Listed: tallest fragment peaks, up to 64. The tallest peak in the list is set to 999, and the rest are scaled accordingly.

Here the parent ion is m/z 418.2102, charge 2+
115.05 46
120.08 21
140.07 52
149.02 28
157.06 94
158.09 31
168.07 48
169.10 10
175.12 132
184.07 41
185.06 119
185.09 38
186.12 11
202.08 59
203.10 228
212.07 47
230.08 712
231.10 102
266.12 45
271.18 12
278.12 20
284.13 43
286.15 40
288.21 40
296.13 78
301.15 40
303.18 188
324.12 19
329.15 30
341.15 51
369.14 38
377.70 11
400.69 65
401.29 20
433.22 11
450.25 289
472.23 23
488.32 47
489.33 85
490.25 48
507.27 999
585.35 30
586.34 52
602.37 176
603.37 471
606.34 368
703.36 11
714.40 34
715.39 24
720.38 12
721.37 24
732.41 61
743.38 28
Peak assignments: [(175.12, "y1 +R"), (303.18, "y3 +GA"), (450.25, "y4 +F"), (507.27, "y5 +G"), (606.34, "y6 +V"), (721.37, "y7 +N[Deamidated]"), (230.08, "b2 +NN[Deamidated]"), (329.15, "b3 +V"), (158.09, "y1-NH3"), (286.15, "y3-NH3"), (433.22, "y4-NH3"), (490.25, "y5-NH3"), (212.07, "b2-H2O"), (369.14, "b4-NH3"), (202.08, "a2"), (301.15, "a3"), (120.08, "imm(F)")]
Proposed peptide: NN[Deamidated]VGFGAR
Reliability: 75%
Alternatives: N[Deamidated]NVGFGAR 25%
From protein: Tigger transposable element-derived protein 3 (TIGD3, Q6B0B8)
Protein positions: 131-138
Taxon: Homo sapiens
Precursor neutral mass: 834.406 Da

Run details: The sample derives from Homo sapiens. Peptides were produced with trypsin as the protease. Fragmented using HCD.